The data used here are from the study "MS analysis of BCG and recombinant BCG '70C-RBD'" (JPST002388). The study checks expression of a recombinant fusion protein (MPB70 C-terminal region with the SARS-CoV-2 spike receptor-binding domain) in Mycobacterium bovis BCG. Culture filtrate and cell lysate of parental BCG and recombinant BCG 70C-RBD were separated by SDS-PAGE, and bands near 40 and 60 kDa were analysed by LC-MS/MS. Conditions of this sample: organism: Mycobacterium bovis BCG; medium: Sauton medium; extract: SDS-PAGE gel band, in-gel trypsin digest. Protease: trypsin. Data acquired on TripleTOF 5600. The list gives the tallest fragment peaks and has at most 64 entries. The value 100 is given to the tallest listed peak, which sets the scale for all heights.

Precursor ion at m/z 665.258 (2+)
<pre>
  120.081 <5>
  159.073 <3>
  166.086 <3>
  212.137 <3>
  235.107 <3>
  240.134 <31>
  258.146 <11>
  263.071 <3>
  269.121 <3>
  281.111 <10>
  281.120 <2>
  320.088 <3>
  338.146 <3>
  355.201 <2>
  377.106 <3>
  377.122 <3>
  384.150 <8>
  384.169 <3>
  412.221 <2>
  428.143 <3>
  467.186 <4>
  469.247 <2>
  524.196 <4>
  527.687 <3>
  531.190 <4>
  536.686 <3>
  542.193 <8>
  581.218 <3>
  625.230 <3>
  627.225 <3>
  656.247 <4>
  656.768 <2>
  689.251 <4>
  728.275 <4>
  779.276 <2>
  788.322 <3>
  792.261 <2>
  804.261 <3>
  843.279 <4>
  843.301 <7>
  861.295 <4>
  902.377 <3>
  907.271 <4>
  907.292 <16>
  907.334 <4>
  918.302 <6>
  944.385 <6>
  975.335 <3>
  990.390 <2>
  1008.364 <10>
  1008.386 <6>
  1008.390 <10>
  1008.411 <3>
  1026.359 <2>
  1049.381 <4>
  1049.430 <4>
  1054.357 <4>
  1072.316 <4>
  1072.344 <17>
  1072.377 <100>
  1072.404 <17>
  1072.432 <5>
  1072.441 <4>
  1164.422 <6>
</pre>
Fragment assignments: 166.086 -> y1 +F, 281.111 -> y2 +D, 428.143 -> y3 +M(ox), 542.193 -> y5 +GG, 804.261 -> y7 +DM(ox), 861.295 -> y8 +G, 918.302 -> y9 +G, 975.335 -> y10 +G, 1072.377 -> y11 +P, 159.073 -> b2 +AS, 258.146 -> b3 +V, 355.201 -> b4 +P, 412.221 -> b5 +G, 469.247 -> b6 +G, 788.322 -> b9 +GDM(ox), 902.377 -> b11 +GG, 1164.422 -> b13 +M(ox)D, 625.230 -> y6-64, 843.279 -> y8-18, 1054.357 -> y11-18, 240.134 -> b3-18, 656.247 -> prec-18^2, 263.071 -> int DM(ox), 531.190 -> int PGGGDM(ox), 120.081 -> imm F
ID: ASVPGGGDM(ox)GGM(ox)DF, probability 99%
Formula: C53H80N14O22S2
Monoisotopic mass: 1328.5013 Da
Order not fixed by the main ion series: A1-S2, D8-M9